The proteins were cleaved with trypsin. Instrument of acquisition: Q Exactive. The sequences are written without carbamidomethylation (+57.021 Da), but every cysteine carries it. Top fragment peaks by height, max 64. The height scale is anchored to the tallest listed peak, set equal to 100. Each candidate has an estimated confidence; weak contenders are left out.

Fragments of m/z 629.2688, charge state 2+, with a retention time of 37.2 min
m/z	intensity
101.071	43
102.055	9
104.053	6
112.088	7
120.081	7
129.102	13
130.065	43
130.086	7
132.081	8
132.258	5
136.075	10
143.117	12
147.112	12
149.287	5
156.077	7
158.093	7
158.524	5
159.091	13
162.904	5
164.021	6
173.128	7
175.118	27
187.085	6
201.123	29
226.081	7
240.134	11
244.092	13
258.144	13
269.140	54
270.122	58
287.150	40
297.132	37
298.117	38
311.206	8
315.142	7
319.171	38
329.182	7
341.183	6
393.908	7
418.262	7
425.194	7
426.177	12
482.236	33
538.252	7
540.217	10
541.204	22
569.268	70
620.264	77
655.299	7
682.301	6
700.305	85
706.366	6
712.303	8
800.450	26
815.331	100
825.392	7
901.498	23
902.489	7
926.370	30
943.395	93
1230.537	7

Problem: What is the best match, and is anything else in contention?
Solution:
1. QWQDMSYGSR [99%]

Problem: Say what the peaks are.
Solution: a1 = 101.071, Imm-M = 104.053, Imm-R-NH3 = 112.088, Imm-Y = 136.075, y1-NH3 = 158.093, Imm-W = 159.091, y1 = 175.118, int. QD = 244.092, a2 = 287.150, b2-H2O = 297.132, b2-NH3 = 298.117, b2 = 315.142, y3 = 319.171, b3-H2O = 425.194, b3-NH3 = 426.177, y4 = 482.236, b4-H2O = 540.217, b4-NH3 = 541.204, y5 = 569.268, precursor-H2O^2+ = 620.264, y6-H2O = 682.301, y6 = 700.305, y7 = 815.331, y8-NH3 = 926.370, y8 = 943.395
Apparently also in the isolation window: VGTVTPDVATAVK (2+, m/z 629.36): y1 = 147.112, b3 = 258.144, y4 = 418.262, y8 = 800.450, y9 = 901.498